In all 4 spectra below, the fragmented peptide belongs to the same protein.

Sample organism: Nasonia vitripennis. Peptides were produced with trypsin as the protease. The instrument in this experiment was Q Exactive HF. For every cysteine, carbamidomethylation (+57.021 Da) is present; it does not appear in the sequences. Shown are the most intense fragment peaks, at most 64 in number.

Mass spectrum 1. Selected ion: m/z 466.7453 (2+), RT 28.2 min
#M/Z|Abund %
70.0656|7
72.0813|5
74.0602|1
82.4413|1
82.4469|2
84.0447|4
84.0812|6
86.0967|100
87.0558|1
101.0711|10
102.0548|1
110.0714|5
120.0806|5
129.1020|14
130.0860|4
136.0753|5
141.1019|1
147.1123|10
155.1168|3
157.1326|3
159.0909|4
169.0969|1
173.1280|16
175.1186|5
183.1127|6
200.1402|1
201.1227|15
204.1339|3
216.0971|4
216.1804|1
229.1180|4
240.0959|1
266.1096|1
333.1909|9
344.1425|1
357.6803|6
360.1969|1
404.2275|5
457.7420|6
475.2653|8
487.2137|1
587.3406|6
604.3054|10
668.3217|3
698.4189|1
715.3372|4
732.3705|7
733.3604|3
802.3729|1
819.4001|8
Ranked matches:
1. LSQEAAWK: 99%
Fragment annotation: y1+ 147.1123, y2+ 333.1909, y3+ 404.2275, y4+ 475.2653, y5+ 604.3054, y6+ 732.3705, y7+ 819.4001, b2+ 201.1227, y1-H2O+ 129.1020, y1-NH3+ 130.0860, y6-NH3+ 715.3372, y6-H2O++ 357.6803, y7-NH3+ 802.3729, b2-H2O+ 183.1127, a2+ 173.1280, precursor-H2O++ 457.7420, internal-SQ 216.0971, Imm-E-H2O 84.0447, Imm-K-NH3 84.0812, Imm-L/I 86.0967, Imm-Q 101.0711, Imm-E 102.0548, Imm-W 159.0909

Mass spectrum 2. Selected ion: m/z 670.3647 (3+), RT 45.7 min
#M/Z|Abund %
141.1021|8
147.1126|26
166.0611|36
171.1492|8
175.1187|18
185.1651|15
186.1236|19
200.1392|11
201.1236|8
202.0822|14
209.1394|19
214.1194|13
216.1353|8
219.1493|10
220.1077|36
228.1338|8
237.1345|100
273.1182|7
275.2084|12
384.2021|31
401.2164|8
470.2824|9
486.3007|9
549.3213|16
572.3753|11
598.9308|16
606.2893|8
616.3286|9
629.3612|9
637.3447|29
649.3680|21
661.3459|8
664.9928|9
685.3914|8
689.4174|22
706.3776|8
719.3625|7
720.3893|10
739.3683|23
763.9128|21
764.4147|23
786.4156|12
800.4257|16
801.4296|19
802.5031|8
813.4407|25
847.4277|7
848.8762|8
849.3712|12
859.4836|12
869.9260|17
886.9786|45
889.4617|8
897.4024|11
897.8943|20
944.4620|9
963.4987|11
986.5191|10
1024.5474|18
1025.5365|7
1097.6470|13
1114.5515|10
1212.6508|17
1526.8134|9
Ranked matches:
1. VHFVSNIDGTHIAETLKK: 99%
Fragment annotation: y1+ 147.1126, y2+ 275.2084, y6+ 689.4174, y7+ 802.5031, y8++ 470.2824, y10+ 1097.6470, y10++ 549.3213, y11+ 1212.6508, y13++ 720.3893, y14+ 1526.8134, y14++ 763.9128, y15++ 813.4407, y16++ 886.9786, y17+++ 637.3447, b2+ 237.1345, b3+ 384.2021, a2+ 209.1394, y14++ iso1 764.4147

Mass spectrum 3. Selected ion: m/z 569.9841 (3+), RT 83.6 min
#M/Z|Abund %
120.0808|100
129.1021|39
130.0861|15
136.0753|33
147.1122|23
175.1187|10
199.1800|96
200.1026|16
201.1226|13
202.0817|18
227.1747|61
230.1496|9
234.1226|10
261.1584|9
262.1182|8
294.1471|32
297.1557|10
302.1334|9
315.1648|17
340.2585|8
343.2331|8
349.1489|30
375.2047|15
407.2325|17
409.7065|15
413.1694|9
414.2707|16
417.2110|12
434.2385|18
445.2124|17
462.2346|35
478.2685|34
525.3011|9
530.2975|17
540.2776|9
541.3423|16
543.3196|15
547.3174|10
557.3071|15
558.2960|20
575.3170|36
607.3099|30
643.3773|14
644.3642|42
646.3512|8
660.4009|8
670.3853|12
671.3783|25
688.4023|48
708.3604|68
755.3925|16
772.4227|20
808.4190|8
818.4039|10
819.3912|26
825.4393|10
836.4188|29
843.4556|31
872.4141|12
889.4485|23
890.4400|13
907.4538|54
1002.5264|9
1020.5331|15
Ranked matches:
1. ILLSNFLAQTEALM[+15.9949]K: 99%
Fragment annotation: y1+ 147.1122, y2+ 294.1471, y3+ 407.2325, y4+ 478.2685, y5+ 607.3099, y6+ 708.3604, y7+ 836.4188, y8+ 907.4538, y9+ 1020.5331, b2+ 227.1747, b3+ 340.2585, b6+ 688.4023, y1-H2O+ 129.1021, y1-NH3+ 130.0861, y2-CH4SO+ 230.1496, y3-CH4SO+ 343.2331, y4-CH4SO+ 414.2707, y6-CH4SO+ 644.3642, y7-CH4SO+ 772.4227, y7-H2O+ 818.4039, y7-NH3+ 819.3912, y7-H2O++ 409.7065, y8-CH4SO+ 843.4556, y8-H2O+ 889.4485, y9-H2O+ 1002.5264, b6-H2O+ 670.3853, b6-NH3+ 671.3783, a2+ 199.1800, internal-AQ 200.1026, internal-LS 201.1226, internal-SN 202.0817, internal-NF-CO 234.1226, internal-FL 261.1584, internal-NF 262.1182, internal-LSN-H2O 297.1557, internal-TEA 302.1334, internal-LSN 315.1648, internal-SNF 349.1489, internal-NFL 375.2047, internal-LSNF 462.2346, Imm-F 120.0808

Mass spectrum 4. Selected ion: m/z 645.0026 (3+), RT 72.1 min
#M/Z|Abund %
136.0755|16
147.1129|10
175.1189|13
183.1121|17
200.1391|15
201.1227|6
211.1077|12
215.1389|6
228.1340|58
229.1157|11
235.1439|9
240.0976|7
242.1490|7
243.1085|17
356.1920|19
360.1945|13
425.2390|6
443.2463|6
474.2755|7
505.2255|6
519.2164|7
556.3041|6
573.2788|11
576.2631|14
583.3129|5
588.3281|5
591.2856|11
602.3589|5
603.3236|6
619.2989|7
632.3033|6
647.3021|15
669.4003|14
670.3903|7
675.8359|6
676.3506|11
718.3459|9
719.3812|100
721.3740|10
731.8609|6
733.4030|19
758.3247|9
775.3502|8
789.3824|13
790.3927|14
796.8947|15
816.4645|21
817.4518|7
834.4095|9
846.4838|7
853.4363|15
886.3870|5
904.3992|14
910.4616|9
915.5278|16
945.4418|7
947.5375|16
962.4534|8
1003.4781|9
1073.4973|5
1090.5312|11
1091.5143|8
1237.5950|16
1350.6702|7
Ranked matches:
1. ININQLFQQDPGRFDK: 99%
Fragment annotation: y1+ 147.1129, y6+ 719.3812, y6++ 360.1945, y7+ 834.4095, y8+ 962.4534, y9+ 1090.5312, y10+ 1237.5950, y10++ 619.2989, y11+ 1350.6702, y11++ 675.8359, y13++ 796.8947, y14++ 853.4363, y15++ 910.4616, b2+ 228.1340, b5+ 583.3129, y8-NH3+ 945.4418, y9-NH3+ 1073.4973, b2-NH3+ 211.1077, a2+ 200.1391, internal-QL 242.1490, internal-NQ 243.1085, internal-INQ 356.1920, internal-FQQD 519.2164, internal-PGRFD 573.2788

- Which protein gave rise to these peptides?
  Glucose-6-phosphate isomerase (100115189, A0A7M6UW58).

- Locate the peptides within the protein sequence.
  LSQEAAWK (7-14), ININQLFQQDPGRFDK (27-42), VHFVSNIDGTHIAETLKK (184-201), ILLSNFLAQTEALMK (427-441).

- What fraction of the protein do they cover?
  Out of 557 residues, 57; that is 10%.